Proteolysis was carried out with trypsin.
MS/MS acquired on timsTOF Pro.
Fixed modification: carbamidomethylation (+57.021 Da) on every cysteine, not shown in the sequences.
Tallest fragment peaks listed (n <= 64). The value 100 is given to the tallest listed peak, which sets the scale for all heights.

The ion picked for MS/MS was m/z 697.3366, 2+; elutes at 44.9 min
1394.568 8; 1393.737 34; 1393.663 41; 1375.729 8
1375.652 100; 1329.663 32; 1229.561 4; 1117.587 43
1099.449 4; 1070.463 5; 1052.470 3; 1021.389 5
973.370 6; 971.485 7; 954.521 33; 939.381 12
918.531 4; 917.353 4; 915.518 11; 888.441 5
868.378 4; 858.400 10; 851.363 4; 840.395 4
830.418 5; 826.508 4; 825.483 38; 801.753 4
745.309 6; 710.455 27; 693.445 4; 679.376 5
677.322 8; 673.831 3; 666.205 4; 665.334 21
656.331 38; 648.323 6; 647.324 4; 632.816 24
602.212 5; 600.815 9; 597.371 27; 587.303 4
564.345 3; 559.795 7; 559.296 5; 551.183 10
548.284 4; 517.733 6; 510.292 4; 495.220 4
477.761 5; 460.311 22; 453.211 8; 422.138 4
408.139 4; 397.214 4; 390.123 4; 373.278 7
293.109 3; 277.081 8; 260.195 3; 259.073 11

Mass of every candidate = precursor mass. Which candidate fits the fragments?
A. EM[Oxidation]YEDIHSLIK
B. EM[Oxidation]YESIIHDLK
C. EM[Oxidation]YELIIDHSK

A; EM[Oxidation]YEDIHSLIK.

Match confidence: 0.99
Ions assigned:
m/z 259.073: b2-18
m/z 260.195: y2
m/z 277.081: b2
m/z 373.278: y3
m/z 408.139: internal-YED
m/z 422.138: b3-18
m/z 453.211: internal-DIHS
m/z 460.311: y4
m/z 477.761: y8^2
m/z 495.220: internal-EDIH
m/z 551.183: b4-18
m/z 559.296: y9^2
m/z 559.795: y9^2 isotope
m/z 597.371: y5
m/z 600.815: y10-64^2
m/z 632.816: y10^2
m/z 665.334: precursor-64^2
m/z 666.205: b5-18
m/z 710.455: y6
m/z 825.483: y7
m/z 954.521: y8
m/z 1021.389: b8
m/z 1117.587: y9
m/z 1229.561: b10-18
m/z 1393.663: precursor